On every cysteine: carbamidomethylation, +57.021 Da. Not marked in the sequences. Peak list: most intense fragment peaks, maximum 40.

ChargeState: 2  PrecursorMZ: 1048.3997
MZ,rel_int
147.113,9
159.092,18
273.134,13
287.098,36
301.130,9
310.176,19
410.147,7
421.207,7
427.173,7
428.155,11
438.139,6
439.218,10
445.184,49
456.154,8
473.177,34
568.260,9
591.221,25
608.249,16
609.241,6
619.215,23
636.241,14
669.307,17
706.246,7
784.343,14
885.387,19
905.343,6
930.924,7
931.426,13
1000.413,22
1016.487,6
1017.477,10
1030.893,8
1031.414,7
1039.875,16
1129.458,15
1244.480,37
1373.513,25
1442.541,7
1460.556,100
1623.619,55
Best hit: GDNWYSEDEDTDTEEYK
P(correct): 99%
Modifications: none
Formula: C88H118N20O40
Theoretical neutral mass: 2094.7814 Da
Share of listed intensity explained: 84%
Residues whose order the peaks leave open: G1-N3
Ion assignments: y1 147.113 | imm(W) 159.092 | internal NW-CO 273.134 | b3 287.098 | internal NW 301.130 | y2 310.176 | y3-H2O 421.207 | y3 439.218 | a4 445.184 | b4-NH3 456.154 | b4 473.177 | y4 568.260 | a5 608.249 | b5-NH3 619.215 | b5 636.241 | y5 669.307 | b6-NH3 706.246 | y6 784.343 | y7 885.387 | y14++ 905.343 | y8 1000.413 | precursor-NH3++ 1039.875 | y9 1129.458 | y10 1244.480 | y11 1373.513 | y12-H2O 1442.541 | y12 1460.556 | y13 1623.619

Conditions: Sample details: run type: standard. Peptides were fragmented with HCD. Material: synthetic peptides.